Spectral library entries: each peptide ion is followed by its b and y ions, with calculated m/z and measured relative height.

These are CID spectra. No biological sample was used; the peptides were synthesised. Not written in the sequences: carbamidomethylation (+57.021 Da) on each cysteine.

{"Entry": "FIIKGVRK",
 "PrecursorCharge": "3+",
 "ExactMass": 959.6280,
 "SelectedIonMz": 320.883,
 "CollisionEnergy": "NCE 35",
 "productMz": [147.113, 230.156, 261.160, 294.203, 303.214, 350.745, 374.244, 407.287, 407.769, 459.304, 587.399],
 "height": [1, 3, 13, 7, 2, 100, 5, 34, 16, 13, 2],
 "ann": ["y1", "y4²⁺", "b2", "y5²⁺", "y2", "y6²⁺", "b3", "y7²⁺", "b7²⁺", "y4", "y5"]}

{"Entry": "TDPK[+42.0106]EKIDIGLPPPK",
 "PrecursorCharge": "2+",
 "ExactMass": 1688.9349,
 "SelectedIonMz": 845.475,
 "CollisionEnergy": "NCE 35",
 "productMz": [341.218, 438.271, 484.240, 608.377, 613.283, 721.461, 737.437, 836.488, 854.462, 949.572, 969.489, 1077.667, 1082.573, 1139.594, 1206.709, 1252.678, 1349.731],
 "height": [4, 16, 1, 2, 3, 5, 100, 10, 1, 3, 4, 4, 2, 1, 5, 12, 1],
 "ann": ["y3", "y4", "b4", "y6", "b5", "y7", "y13²⁺", "y8", "b7", "y9", "b8", "y10", "b9", "b10", "y11", "b11", "b12"]}

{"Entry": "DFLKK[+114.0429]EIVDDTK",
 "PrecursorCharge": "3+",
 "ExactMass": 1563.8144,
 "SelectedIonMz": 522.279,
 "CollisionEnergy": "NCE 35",
 "productMz": [248.160, 263.103, 289.145, 345.687, 363.187, 373.713, 376.187, 438.235, 478.214, 494.777, 504.282, 531.277, 544.311, 577.283, 595.325, 601.824, 651.867, 659.338, 690.367, 709.862, 746.420, 819.409, 875.462, 988.546],
 "height": [24, 25, 1, 3, 3, 2, 8, 8, 17, 19, 5, 2, 11, 46, 26, 3, 100, 38, 17, 1, 1, 2, 3, 1],
 "ann": ["y2", "b2", "y5²⁺", "y6²⁺", "y3", "b5²⁺", "b3", "b6²⁺", "y4", "b7²⁺", "b4", "y8²⁺", "b8²⁺", "y5", "y9²⁺", "b9²⁺", "y10²⁺", "b10²⁺", "y6", "b11²⁺", "b5", "y7", "b6", "b7"]}

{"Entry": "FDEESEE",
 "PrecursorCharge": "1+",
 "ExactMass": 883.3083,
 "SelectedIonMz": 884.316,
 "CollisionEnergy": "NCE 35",
 "productMz": [263.103, 277.103, 364.135, 392.145, 493.178, 521.188, 608.220, 622.220, 737.247],
 "height": [2, 1, 8, 10, 12, 42, 27, 17, 100],
 "ann": ["b2", "y2", "y3", "b3", "y4", "b4", "b5", "y5", "y6"]}

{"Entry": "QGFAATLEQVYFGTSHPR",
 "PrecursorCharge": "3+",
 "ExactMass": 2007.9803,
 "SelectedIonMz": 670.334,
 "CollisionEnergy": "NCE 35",
 "productMz": [272.172, 299.159, 327.670, 333.156, 401.204, 404.193, 409.231, 482.735, 496.263, 532.270, 596.299, 597.310, 654.332, 660.820, 717.362, 767.886, 801.400, 803.405, 838.923, 869.415, 912.457, 940.968, 946.463, 964.464, 1063.532, 1191.591],
 "height": [11, 1, 3, 4, 7, 1, 7, 12, 5, 4, 8, 9, 28, 14, 29, 100, 22, 59, 32, 2, 27, 5, 2, 13, 3, 5],
 "ann": ["y2", "y5²⁺", "y6²⁺", "b3", "y7²⁺", "b4", "y3", "y8²⁺", "y4", "y9²⁺", "y10²⁺", "y5", "y6", "y11²⁺", "y12²⁺", "y13²⁺", "y7", "y14²⁺", "y15²⁺", "b16²⁺", "y16²⁺", "y17²⁺", "b9", "y8", "y9", "y10"]}

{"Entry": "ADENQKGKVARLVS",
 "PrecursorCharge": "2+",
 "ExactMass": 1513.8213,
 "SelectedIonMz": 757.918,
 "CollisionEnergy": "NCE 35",
 "productMz": [316.114, 386.756, 415.266, 430.157, 474.303, 479.314, 543.343, 545.341, 558.215, 599.320, 600.365, 644.409, 655.862, 664.886, 686.310, 705.397, 722.399, 743.332, 772.504, 829.525, 871.427, 957.620, 970.495, 1041.532, 1085.679, 1199.722, 1328.765],
 "height": [2, 2, 2, 1, 5, 2, 4, 15, 4, 10, 14, 15, 42, 62, 14, 100, 12, 15, 5, 30, 4, 8, 4, 3, 3, 2, 6],
 "ann": ["b3", "y7²⁺", "y8²⁺", "b4", "y4", "y9²⁺", "y10²⁺", "y5", "b5", "b11²⁺", "y11²⁺", "y6", "b12²⁺", "y12²⁺", "b6", "b13²⁺", "y13²⁺", "b7", "y7", "y8", "b8", "y9", "b9", "b10", "y10", "y11", "y12"]}

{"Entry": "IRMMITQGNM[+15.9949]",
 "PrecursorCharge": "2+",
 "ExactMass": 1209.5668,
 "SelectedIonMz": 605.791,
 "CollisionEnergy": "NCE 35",
 "productMz": [270.192, 280.096, 337.118, 401.233, 437.736, 465.176, 466.246, 523.268, 532.273, 549.249, 566.224, 645.357, 679.308, 746.405, 810.348, 874.464, 931.485, 941.389, 1045.528],
 "height": [6, 6, 17, 5, 1, 15, 4, 4, 26, 11, 77, 100, 13, 29, 2, 41, 8, 9, 17],
 "ann": ["b2", "y2", "y3", "b3", "b7²⁺", "y4", "b8²⁺", "b9²⁺", "b4", "y9²⁺", "y5", "b5", "y6", "b6", "y7", "b7", "b8", "y8", "b9"]}

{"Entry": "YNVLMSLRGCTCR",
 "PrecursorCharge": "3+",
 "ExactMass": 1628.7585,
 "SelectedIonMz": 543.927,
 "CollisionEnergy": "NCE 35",
 "productMz": [278.114, 377.182, 405.179, 461.721, 489.265, 490.266, 505.237, 517.776, 570.757, 621.307, 627.299, 653.249, 676.833, 733.855],
 "height": [28, 18, 5, 5, 4, 6, 21, 2, 66, 3, 100, 3, 96, 15],
 "ann": ["b2", "b3", "y6²⁺", "y7²⁺", "b8²⁺", "b4", "y8²⁺", "b9²⁺", "y9²⁺", "b5", "y10²⁺", "y5", "y11²⁺", "y12²⁺"]}

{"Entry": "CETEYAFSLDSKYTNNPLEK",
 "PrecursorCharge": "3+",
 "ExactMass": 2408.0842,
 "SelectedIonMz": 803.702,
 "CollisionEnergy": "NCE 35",
 "productMz": [276.155, 290.081, 300.671, 357.693, 391.128, 486.292, 489.748, 520.171, 553.796, 597.312, 600.335, 654.825, 683.234, 711.367, 714.378, 716.308, 754.271, 754.883, 815.426, 828.417, 848.364, 863.936, 901.340, 905.385, 945.468, 962.407, 978.489, 988.372, 1009.989, 1010.933, 1060.513, 1101.456, 1106.584, 1125.034, 1193.616, 1216.483, 1308.643],
 "height": [1, 9, 1, 2, 7, 6, 2, 3, 2, 15, 3, 5, 5, 9, 8, 3, 4, 21, 7, 20, 2, 31, 4, 2, 40, 2, 11, 3, 38, 8, 100, 1, 3, 6, 3, 4, 2],
 "ann": ["y2", "b2", "y5²⁺", "y6²⁺", "b3", "y4", "y8²⁺", "b4", "y9²⁺", "y10²⁺", "y5", "y11²⁺", "b5", "y12²⁺", "y6", "b12²⁺", "b6", "y13²⁺", "y7", "y14²⁺", "b14²⁺", "y15²⁺", "b7", "b15²⁺", "y16²⁺", "b16²⁺", "y8", "b8", "y17²⁺", "b17²⁺", "y18²⁺", "b9", "y9", "y19²⁺", "y10", "b10", "y11"]}

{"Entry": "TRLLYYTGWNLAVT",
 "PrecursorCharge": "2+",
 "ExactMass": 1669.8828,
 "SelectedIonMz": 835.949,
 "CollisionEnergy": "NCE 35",
 "productMz": [258.156, 484.324, 517.298, 634.825, 647.388, 691.367, 703.377, 726.885, 760.399, 776.420, 785.425, 810.451, 861.446, 911.499, 968.520, 1024.510, 1154.599, 1187.573, 1268.642, 1381.726, 1452.763],
 "height": [1, 5, 1, 3, 9, 7, 2, 36, 1, 100, 1, 8, 3, 7, 2, 5, 8, 3, 3, 9, 10],
 "ann": ["b2", "b4", "y5", "b10²⁺", "b5", "b11²⁺", "y6", "b12²⁺", "y7", "b13²⁺", "y13²⁺", "b6", "y8", "b7", "b8", "y9", "b9", "y10", "b10", "b11", "b12"]}

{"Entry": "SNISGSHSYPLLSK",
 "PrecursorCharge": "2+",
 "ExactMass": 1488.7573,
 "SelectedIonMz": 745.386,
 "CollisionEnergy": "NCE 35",
 "productMz": [234.145, 315.166, 347.229, 385.675, 402.198, 459.220, 460.313, 472.764, 515.733, 516.280, 544.790, 546.252, 557.366, 572.275, 588.306, 628.817, 644.848, 672.333, 683.311, 701.870, 720.429, 770.343, 807.461, 933.406, 944.520, 1030.459, 1031.552, 1088.573, 1143.543, 1175.605, 1256.627, 1288.690, 1343.659],
 "height": [14, 6, 15, 3, 5, 2, 5, 6, 2, 3, 13, 7, 100, 3, 73, 5, 63, 7, 29, 6, 32, 25, 59, 74, 54, 4, 22, 57, 36, 80, 77, 8, 15],
 "ann": ["y2", "b3", "y3", "b8²⁺", "b4", "b5", "y4", "y8²⁺", "b10²⁺", "y9²⁺", "y10²⁺", "b6", "y5", "b11²⁺", "y11²⁺", "b12²⁺", "y12²⁺", "b13²⁺", "b7", "y13²⁺", "y6", "b8", "y7", "b9", "y8", "b10", "y9", "y10", "b11", "y11", "b12", "y12", "b13"]}

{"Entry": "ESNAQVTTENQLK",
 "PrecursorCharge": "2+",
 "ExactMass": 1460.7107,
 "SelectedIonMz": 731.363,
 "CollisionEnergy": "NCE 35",
 "productMz": [260.197, 331.125, 388.255, 402.162, 502.298, 530.221, 530.785, 566.304, 623.325, 629.289, 631.341, 831.384, 833.436, 932.505, 960.427, 1060.563, 1074.470, 1131.600, 1202.528, 1315.612],
 "height": [3, 2, 3, 5, 22, 8, 2, 3, 5, 16, 12, 3, 100, 52, 5, 22, 2, 5, 3, 5],
 "ann": ["y2", "b3", "y3", "b4", "y4", "b5", "y9²⁺", "y10²⁺", "y11²⁺", "b6", "y5", "b8", "y7", "y8", "b9", "y9", "b10", "y10", "b11", "b12"]}

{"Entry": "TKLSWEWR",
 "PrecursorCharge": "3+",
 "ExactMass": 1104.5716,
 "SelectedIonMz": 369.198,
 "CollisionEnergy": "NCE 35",
 "productMz": [175.119, 181.103, 215.637, 230.150, 245.624, 308.676, 338.664, 343.234, 361.198, 373.198, 382.180, 430.266, 438.722, 466.237, 490.241, 502.769, 616.345, 676.320, 745.388],
 "height": [7, 3, 2, 19, 6, 68, 17, 6, 100, 1, 3, 19, 28, 4, 69, 12, 17, 7, 3],
 "ann": ["y1", "y2²⁺", "b4²⁺", "b2", "y3²⁺", "b5²⁺", "y4²⁺", "b3", "y2", "b6²⁺", "y5²⁺", "b4", "y6²⁺", "b7²⁺", "y3", "y7²⁺", "b5", "y4", "b6"]}